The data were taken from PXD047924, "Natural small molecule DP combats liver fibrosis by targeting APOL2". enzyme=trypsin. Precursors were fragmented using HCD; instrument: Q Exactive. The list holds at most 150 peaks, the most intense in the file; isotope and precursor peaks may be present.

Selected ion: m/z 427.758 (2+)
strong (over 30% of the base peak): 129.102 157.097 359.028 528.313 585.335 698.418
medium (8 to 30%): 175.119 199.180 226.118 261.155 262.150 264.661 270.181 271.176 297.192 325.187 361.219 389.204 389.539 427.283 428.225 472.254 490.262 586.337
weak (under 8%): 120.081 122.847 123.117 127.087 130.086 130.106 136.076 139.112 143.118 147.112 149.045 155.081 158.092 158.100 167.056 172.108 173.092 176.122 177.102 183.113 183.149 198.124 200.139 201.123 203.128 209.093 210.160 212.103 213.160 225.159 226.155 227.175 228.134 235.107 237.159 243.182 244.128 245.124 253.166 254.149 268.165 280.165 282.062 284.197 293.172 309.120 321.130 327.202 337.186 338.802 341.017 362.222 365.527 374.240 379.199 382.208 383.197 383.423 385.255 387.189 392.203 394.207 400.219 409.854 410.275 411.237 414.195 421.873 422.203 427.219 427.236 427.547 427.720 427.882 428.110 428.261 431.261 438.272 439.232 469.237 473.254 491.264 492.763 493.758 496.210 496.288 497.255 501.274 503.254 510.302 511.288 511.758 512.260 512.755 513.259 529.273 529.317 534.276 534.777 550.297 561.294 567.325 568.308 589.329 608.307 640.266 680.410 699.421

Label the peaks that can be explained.
147.11 is y1, 261.16 is y2, 374.24 is y3, 431.26 is y4, 528.31 is y5, 264.66 is y5²⁺, 585.34 is y6, 293.17 is y6²⁺, 698.42 is y7, 157.10 is b1, 270.18 is b2, 327.20 is b3, 130.09 is y1-NH3, 244.13 is y2-NH3, 511.29 is y5-NH3, 568.31 is y6-NH3, 129.10 is a1, 127.09 is GP-CO internal, 155.08 is GP internal, 200.14 is LN-CO internal, 212.10 is GPG internal, 228.13 is LN internal, 268.17 is LGP internal, 325.19 is LGPG internal, 382.21 is PGLN internal, 130.11 is a1 iso1, 158.10 is b1 iso1, 529.32 is y5 iso1, 586.34 is y6 iso1, 699.42 is y7 iso1

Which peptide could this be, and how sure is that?
[Carbamyl]-ILGPGLNK (confidence 85%); another sequence or form (confidence 15%)

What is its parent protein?
Large ribosomal subunit protein uL1 (RPL10A, P62906), residues 123 to 130.

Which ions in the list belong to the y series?
y1, y2, y3, y4, y5, y6 and y7.